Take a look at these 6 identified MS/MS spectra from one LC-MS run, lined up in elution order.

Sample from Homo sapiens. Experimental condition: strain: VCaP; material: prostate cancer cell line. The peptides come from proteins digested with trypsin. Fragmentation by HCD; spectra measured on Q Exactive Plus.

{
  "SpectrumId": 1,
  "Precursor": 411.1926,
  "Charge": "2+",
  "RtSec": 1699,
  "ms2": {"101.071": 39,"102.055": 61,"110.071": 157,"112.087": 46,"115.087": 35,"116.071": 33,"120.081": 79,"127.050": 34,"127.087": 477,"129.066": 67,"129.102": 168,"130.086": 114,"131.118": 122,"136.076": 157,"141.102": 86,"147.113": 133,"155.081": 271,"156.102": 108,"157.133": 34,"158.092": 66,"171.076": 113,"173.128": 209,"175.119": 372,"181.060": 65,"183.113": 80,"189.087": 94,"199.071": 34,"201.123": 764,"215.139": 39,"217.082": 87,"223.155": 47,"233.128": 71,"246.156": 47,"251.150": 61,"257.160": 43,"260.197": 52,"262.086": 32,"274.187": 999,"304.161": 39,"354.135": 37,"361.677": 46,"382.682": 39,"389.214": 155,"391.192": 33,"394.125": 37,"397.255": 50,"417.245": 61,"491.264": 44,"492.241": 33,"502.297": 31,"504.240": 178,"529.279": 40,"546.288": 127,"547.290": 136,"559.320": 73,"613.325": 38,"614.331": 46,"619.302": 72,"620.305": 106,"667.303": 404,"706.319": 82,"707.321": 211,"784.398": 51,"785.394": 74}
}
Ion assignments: {"175.12": "y1+ +R", "274.19": "y2+ +V", "389.21": "y3+ +D", "504.24": "y4+ +D", "667.30": "y5+ +Y", "382.68": "y6++ +P", "155.08": "b2+ +GP", "158.09": "y1-NH3+", "257.16": "y2-NH3+", "127.09": "a2+", "394.13": "int YDD", "112.09": "imm(R-NH3)", "136.08": "imm(Y)"}
Possible sequences:
1) GPYDDVR - near certain, 99%
Molecular formula: C35H52N10O13
Theoretical neutral mass: 820.3715 Da
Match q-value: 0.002
Protein: Zinc finger TRAF-type-containing protein 1 (ZFTRAF1, P0DTL6)
Residues the ladder does not order: none

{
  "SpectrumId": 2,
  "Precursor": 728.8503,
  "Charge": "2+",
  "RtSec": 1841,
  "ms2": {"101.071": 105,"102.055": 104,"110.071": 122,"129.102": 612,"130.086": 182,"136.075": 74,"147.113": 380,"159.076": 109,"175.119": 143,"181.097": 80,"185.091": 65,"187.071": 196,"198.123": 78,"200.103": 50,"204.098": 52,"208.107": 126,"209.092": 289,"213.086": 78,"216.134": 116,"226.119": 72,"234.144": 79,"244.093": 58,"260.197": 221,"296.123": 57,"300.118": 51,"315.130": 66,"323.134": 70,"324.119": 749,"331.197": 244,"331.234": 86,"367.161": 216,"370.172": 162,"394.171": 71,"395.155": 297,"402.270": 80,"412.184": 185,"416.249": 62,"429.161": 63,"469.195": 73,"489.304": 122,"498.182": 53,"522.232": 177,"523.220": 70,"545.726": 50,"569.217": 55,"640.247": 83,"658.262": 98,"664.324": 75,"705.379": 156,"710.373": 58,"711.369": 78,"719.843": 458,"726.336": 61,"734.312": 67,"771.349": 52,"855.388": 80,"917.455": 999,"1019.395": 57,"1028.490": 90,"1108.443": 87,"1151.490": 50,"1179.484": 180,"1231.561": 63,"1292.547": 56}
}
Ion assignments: {"147.11": "y1+ +K", "260.20": "y2+ +L", "331.23": "y3+ +A", "402.27": "y4+ +A", "489.30": "y5+ +S", "705.38": "y7+ +SE", "917.46": "y9+ +PD", "226.12": "b2+ +QP", "412.18": "b4+ +DA", "129.10": "y1-H2O+", "130.09": "y1-NH3+", "1028.49": "y10-NH3+", "208.11": "b2-H2O+", "209.09": "b2-NH3+", "323.13": "b3-H2O+", "324.12": "b3-NH3+", "394.17": "b4-H2O+", "395.16": "b4-NH3+", "522.23": "b5-H2O+", "523.22": "b5-NH3+", "734.31": "b7-H2O+", "1108.44": "b11-H2O+", "1179.48": "b12-H2O+", "101.07": "a1+", "198.12": "a2+", "719.84": "precursor-H2O++", "159.08": "int SA", "185.09": "int PD-CO", "187.07": "int DA", "200.10": "int AQ", "213.09": "int PD", "300.12": "int PDS", "315.13": "int DAQ", "429.16": "int PDSE", "102.06": "imm(E)"}
Possible sequences:
1) QPDAQPDSESAALK - near certain, 99%
Molecular formula: C60H97N17O25
Theoretical neutral mass: 1455.6842 Da
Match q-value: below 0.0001
Protein: Nuclear exosome regulator NRDE2 (NRDE2, Q9H7Z3)
Residues the ladder does not order: Q1-P2, D3-A4, P6-D7, S8-E9

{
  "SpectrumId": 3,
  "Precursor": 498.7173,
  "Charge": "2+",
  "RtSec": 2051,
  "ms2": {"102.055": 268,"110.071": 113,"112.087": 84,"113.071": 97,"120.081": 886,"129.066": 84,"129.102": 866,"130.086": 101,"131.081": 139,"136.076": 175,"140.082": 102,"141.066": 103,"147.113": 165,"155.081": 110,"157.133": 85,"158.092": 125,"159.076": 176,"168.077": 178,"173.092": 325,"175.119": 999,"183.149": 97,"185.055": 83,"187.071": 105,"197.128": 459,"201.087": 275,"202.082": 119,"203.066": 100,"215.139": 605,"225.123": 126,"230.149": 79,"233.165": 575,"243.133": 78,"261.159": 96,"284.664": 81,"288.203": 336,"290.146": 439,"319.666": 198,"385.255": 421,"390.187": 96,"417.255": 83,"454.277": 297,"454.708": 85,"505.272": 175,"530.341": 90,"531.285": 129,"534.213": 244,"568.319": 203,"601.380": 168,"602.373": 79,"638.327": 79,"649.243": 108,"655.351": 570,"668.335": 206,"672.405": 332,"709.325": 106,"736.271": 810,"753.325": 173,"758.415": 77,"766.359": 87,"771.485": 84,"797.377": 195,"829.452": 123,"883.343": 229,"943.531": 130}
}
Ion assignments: {"175.12": "y1+ +R", "290.15": "y2+ +D", "534.21": "y4+ +ED", "649.24": "y5+ +D", "736.27": "y6+ +S", "883.34": "y7+ +F", "261.16": "b2+ +LF", "158.09": "y1-NH3+", "233.17": "a2+", "102.06": "imm(E)", "112.09": "imm(R-NH3)", "120.08": "imm(F)"}
Possible sequences:
1) LFSDEDDR - near certain, 99%
Molecular formula: C41H61N11O18
Theoretical neutral mass: 995.4196 Da
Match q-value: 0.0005
Protein: Protein lin-9 homolog (LIN9, Q5TKA1)
Residues the ladder does not order: E5-D6

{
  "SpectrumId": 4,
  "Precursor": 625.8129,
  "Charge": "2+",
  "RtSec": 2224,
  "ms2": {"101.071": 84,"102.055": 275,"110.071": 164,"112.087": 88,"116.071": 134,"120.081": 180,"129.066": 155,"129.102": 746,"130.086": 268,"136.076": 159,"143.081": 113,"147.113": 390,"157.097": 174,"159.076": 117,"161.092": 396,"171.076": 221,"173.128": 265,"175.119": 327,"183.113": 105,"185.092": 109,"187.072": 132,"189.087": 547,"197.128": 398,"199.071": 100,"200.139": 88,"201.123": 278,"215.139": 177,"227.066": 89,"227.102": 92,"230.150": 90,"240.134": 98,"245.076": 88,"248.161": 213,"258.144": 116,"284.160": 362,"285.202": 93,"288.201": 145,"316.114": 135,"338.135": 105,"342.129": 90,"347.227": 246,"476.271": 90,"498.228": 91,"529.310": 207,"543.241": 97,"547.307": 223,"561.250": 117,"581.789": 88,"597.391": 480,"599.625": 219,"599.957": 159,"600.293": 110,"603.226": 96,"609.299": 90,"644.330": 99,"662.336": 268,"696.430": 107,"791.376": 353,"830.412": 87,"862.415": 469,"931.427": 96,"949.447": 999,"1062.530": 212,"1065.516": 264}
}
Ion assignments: {"147.11": "y1+ +K", "248.16": "y2+ +T", "347.23": "y3+ +V", "476.27": "y4+ +E", "547.31": "y5+ +A", "662.34": "y6+ +D", "791.38": "y7+ +E", "862.42": "y8+ +A", "949.45": "y9+ +S", "1062.53": "y10+ +L", "189.09": "b2+ +TS", "129.10": "y1-H2O+", "130.09": "y1-NH3+", "230.15": "y2-H2O+", "644.33": "y6-H2O+", "171.08": "b2-H2O+", "284.16": "b3-H2O+", "161.09": "a2+", "159.08": "int SA", "173.13": "int SL-CO", "183.11": "int SL-H2O", "187.07": "int DA", "201.12": "int SL", "227.07": "int ED-H2O", "245.08": "int ED", "316.11": "int AED", "102.06": "imm(E)"}
Possible sequences:
1) TSLSAEDAEVTK - near certain, 99%
Molecular formula: C51H87N13O23
Theoretical neutral mass: 1249.6038 Da
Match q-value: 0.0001
Protein: Chromodomain-helicase-DNA-binding protein 7 (CHD7, Q9P2D1)
Residues the ladder does not order: T1-S2

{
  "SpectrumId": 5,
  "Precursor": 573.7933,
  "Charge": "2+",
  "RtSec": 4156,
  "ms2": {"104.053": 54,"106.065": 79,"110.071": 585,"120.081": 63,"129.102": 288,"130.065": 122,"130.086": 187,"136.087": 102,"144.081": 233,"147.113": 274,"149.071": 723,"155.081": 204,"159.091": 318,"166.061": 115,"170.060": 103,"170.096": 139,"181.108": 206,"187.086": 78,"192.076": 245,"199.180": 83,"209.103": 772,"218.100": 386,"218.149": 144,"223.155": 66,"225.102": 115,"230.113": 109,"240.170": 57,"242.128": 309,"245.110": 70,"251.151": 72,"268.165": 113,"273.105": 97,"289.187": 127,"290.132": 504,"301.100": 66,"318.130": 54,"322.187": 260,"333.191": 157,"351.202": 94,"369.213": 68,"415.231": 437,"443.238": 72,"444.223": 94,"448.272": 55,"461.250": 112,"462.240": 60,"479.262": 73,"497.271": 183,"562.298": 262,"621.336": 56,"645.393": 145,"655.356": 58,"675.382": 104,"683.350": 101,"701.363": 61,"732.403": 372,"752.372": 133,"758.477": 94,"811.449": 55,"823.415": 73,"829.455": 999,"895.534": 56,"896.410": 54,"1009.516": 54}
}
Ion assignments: {"147.11": "y1+ +K", "333.19": "y2+ +W", "461.25": "y3+ +Q", "562.30": "y4+ +T", "675.38": "y5+ +I", "732.40": "y6+ +G", "829.46": "y7+ +P", "415.23": "y7++", "318.13": "b2+ +WM", "129.10": "y1-H2O+", "130.09": "y1-NH3+", "443.24": "y3-H2O+", "444.22": "y3-NH3+", "811.45": "y7-H2O+", "290.13": "a2+", "268.17": "int PGI", "369.21": "int PGIT", "497.27": "int PGITQ", "683.35": "int PGITQW", "104.05": "imm(M)", "159.09": "imm(W)"}
Possible sequences:
1) WMPGITQWK - near certain, 99%
Molecular formula: C55H79N13O12S
Theoretical neutral mass: 1145.5692 Da
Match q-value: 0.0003
Protein: RNA cytosine C(5)-methyltransferase NSUN2 (NSUN2, Q08J23)
Residues the ladder does not order: W1-M2
Likely co-fragmented peptide: AHLLADMAHISGLVAAK [z=3] - b2+ 209.10, y2+ 218.15, y3+ 289.19, b3+ 322.19, b6+ 621.34, y7+ 645.39, b7+ 752.37, y8+ 758.48, b8+ 823.42, y9+ 895.53

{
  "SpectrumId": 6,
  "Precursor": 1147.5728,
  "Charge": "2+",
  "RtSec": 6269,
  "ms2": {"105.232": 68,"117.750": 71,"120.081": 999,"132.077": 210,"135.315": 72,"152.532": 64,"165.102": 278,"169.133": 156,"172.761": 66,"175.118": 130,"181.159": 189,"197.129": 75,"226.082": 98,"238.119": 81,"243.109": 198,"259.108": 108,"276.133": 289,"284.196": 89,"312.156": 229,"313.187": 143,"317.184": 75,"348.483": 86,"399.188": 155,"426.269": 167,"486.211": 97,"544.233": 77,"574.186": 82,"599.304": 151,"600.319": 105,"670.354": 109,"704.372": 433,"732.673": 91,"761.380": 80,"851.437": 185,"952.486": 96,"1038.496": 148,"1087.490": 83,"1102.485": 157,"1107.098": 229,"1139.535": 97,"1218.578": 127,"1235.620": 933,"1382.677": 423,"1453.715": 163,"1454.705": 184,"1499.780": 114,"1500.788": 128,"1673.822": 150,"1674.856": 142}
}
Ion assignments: {"175.12": "y1+ +R", "704.37": "y6+", "851.44": "y7+ +F", "952.49": "y8+ +T", "1235.62": "y10+ +PW", "1382.68": "y11+ +F", "1453.72": "y12+ +A", "243.11": "b2+ +NQ", "1218.58": "y10-NH3+", "226.08": "b2-NH3+", "1139.54": "b11-NH3+", "169.13": "int PV-CO", "197.13": "int PV", "312.16": "int PVD", "399.19": "int PVDS", "599.30": "int PVDSSL", "120.08": "imm(F)"}
Possible sequences:
1) NQPVDSSLAFPWTFPFGIDR - very likely, 90%
Molecular formula: C108H152N26O30
Theoretical neutral mass: 2293.1168 Da
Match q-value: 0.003
Protein: Zinc finger and BTB domain-containing protein 44 (ZBTB44, Q8NCP5)
Residues the ladder does not order: N1-Q2, P3-L8, P11-W12, P15-D19